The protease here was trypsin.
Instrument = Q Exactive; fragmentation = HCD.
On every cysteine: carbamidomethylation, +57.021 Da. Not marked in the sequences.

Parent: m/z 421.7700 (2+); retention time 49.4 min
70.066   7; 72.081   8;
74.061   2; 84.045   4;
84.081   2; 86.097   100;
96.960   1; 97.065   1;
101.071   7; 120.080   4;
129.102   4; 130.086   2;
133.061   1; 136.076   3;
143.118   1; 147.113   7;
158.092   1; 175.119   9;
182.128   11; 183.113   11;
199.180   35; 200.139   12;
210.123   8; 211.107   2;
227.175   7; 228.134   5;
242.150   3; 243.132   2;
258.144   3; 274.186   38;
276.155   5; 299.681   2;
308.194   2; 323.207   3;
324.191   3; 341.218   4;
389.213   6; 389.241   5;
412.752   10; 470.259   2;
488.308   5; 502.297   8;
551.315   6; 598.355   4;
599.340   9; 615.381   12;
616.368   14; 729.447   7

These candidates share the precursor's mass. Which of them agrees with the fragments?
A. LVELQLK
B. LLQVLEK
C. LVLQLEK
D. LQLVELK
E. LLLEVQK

The answer is B. Matched b and y ions by option: 2 for A, 7 for B, 4 for C, 5 for D and 4 for E.

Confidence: very high, 99%
Ion assignments: imm. L/I at 86.097 | a2 at 199.180 | y5 at 616.368 | int. QV-28 at 200.139 | y5-17 at 599.340 | imm. V at 72.081 | y1 at 147.113 | imm. Q at 101.071 | y6 at 729.447 | b2 at 227.175 | int. QV at 228.134 | y4 at 488.308 | y3 at 389.241 | y2 at 276.155 | y5-18 at 598.355 | y1-18 at 129.102 | imm. E-18 at 84.045 | int. LQV at 341.218 | y2-18 at 258.144 | int. LQ at 242.150 | int. QVLE at 470.259 | y1-17 at 130.086 | y5-18^2 at 299.681 | imm. K-17 at 84.081 | int. LE at 243.132